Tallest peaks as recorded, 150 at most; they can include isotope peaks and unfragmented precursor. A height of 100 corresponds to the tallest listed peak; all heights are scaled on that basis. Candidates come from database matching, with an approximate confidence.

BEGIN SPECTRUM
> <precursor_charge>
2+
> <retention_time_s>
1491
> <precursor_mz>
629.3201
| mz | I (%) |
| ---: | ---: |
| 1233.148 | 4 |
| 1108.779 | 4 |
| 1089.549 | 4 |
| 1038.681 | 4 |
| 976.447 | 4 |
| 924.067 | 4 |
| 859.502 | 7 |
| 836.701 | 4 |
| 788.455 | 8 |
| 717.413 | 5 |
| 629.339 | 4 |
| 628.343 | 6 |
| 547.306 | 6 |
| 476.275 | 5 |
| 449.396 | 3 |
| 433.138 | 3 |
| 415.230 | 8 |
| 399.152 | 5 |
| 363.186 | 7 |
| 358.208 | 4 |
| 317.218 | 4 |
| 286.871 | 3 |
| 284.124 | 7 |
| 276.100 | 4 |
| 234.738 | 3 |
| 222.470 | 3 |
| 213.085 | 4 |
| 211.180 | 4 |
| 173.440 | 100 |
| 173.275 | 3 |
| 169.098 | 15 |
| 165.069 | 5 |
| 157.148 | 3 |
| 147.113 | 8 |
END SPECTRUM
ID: (+26.02)-AADDAAGLAISEK
Match confidence: fairly high
Mods: an acetaldehyde adduct on the N-terminus | Monoisotopic mass: 1256.6248 Da | Precursor mass error: +0.6 ppm | Explained intensity: 29% | Cleavages seen: 9 of 12 | Source protein: Flagellin (fliC, Q18CX7) | Location: 39-51 | Precursor neutral mass: 1256.626 Da | Residues the ladder does not order: A1-A2, G7-L8, S11-E12
Explained peaks: b2+ = 169.098 | y8+ = 788.455 | y1+ = 147.113 | y3+ = 363.186 | b3+ = 284.124 | y9+ = 859.502 | y5+ = 547.306 | y7+ = 717.413 | b4+ = 399.152 | y4+ = 476.275 | y11+ = 1089.549

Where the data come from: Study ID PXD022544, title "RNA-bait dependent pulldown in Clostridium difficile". Sample organism: Clostridioides difficile 630. Sample conditions: strain: 630; material: cell lysate; extract: RNA-bait pull-down eluate (streptavidin beads). Enzymatic digestion was performed using trypsin. Mass spectrometer Orbitrap Fusion, fragmentation HCD.